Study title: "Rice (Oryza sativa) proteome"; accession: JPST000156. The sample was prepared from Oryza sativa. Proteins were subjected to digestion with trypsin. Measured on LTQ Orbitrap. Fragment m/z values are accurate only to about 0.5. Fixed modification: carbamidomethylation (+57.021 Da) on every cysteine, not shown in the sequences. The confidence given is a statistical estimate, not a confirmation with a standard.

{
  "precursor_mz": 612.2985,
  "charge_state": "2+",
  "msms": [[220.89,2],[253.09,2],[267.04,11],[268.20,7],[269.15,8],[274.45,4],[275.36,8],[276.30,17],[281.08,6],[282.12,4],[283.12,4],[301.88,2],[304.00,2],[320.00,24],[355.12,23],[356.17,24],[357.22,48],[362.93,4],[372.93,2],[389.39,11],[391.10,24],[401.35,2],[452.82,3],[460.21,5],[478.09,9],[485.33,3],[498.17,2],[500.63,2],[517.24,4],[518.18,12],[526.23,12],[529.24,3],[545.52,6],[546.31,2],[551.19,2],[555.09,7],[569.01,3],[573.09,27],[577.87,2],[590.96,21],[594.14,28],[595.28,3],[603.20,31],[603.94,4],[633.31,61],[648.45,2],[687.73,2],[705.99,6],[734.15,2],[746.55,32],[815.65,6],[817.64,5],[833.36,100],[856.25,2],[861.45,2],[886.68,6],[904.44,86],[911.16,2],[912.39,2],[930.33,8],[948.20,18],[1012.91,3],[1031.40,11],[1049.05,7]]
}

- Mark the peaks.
  - y2 +TR, 276.30
- y3 +L, 389.39
- y4 +E, 518.18
- y5 +D, 633.31
- y6 +L, 746.55
- y7 +S, 833.36
- y8 +A, 904.44
- y8^2, 452.82
- y9^2 +F, 526.23
- b3 +DGF, 320.00
- b4 +A, 391.10
- b5 +S, 478.09
- b9, 948.20
- b5-H2O, 460.21
- b6-H2O, 573.09
- b9-H2O, 930.33
- b10-H2O, 1031.40
- prec-H2O^2, 603.20

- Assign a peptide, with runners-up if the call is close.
  1. DGFASLDELTR, 99%

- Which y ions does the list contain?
  y2, y3, y4, y5, y6, y7, y8 and y9.